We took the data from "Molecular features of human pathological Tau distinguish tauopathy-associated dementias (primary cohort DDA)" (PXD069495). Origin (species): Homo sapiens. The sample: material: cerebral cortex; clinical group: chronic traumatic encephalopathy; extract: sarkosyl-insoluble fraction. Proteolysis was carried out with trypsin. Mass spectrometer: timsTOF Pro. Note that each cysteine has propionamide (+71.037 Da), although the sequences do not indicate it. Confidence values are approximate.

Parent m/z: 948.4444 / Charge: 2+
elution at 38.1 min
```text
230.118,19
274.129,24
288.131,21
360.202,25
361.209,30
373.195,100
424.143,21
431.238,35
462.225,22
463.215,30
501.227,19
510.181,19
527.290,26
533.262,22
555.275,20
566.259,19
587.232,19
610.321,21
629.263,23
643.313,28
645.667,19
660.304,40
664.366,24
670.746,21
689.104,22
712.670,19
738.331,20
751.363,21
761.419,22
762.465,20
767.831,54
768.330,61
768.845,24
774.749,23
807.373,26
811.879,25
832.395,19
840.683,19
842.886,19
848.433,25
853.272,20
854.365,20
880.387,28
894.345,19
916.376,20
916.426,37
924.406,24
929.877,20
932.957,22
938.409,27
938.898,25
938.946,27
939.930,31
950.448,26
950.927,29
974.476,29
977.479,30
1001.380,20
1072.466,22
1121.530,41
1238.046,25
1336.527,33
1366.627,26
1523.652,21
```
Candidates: no reliable match